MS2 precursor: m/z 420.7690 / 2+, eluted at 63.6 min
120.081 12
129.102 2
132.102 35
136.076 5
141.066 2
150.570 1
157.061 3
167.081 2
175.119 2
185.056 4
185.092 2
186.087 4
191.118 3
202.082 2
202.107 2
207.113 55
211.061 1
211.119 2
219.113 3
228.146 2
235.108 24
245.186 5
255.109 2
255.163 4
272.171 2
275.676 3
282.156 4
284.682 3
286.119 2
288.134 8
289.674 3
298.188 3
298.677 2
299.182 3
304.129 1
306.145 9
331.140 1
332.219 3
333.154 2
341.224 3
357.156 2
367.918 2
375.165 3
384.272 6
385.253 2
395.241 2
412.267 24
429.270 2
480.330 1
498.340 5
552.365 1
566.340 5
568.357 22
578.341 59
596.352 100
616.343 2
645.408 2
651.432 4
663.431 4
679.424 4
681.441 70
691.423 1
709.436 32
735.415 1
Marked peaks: 132.10 y1; 167.08 internal PS-18; 185.09 internal PS; 211.12 b2-17; 228.15 b2; 245.19 y2; 255.16 b5^2; 282.16 b3-17; 289.67 b6-18^2; 298.68 b6^2; 299.18 b3; 332.22 y3; 384.27 a4; 385.25 y7^2; 395.24 b4-17; 412.27 b4; 429.27 y4; 568.36 a6; 578.34 b6-18; 596.35 b6; 681.44 a7; 691.42 b7-18; 709.44 b7
Match: ARALPSIL - 99%
Formula: C38H69N11O10; Calculated monoisotopic mass: 839.5229 Da; Bonds covered: 7 of 7; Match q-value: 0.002; Protein match: Lipopolysaccharide-binding protein (LBP, P18428); Residues: 5-12

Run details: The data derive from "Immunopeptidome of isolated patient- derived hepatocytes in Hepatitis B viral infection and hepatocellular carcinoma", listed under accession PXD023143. The sample was sourced from Homo sapiens. Recorded for this sample: extract: HLA-I bound peptides (immunoprecipitation). Enzyme: none (no digestion step). Note that the data were acquired on Orbitrap Fusion Lumos with HCD fragmentation.